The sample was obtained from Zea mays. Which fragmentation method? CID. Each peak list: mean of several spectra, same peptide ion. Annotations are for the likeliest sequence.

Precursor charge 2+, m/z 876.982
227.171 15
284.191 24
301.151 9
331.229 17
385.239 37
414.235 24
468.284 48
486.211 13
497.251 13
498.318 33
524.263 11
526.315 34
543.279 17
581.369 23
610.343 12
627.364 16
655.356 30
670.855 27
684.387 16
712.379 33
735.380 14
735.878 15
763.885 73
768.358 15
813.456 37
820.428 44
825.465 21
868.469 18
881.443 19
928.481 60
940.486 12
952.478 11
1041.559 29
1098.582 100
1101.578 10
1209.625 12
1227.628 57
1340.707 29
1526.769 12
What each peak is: y3 +LAK 331.23, y4 +H 468.28, y5 +L 581.37, y7 +TM 813.46, y8 +D 928.48, y10 +GL 1098.58, y11 +E 1227.63, y12 +L 1340.71, y12^2 670.86, y13^2 +E 735.38, y14 +G 1526.77, y14^2 763.89, y15^2 +L 820.43, b2 +IL 227.17, b3 +G 284.19, b5 +EL 526.32, b6 +E 655.36, b7 +G 712.38, b8 +L 825.47, b9 +D 940.49, y11-18 1209.63, a5 498.32, a6 627.36, a7 684.39, prec-17^2 868.47, y13^2 iso1 735.88
Potential peptides: {"ILGELEGLDTMLHLAK": "secure"}
Mods: none; Elemental formula: C78H133N19O24S; Theoretical neutral mass: 1751.9492 Da; Share of listed intensity explained: 79%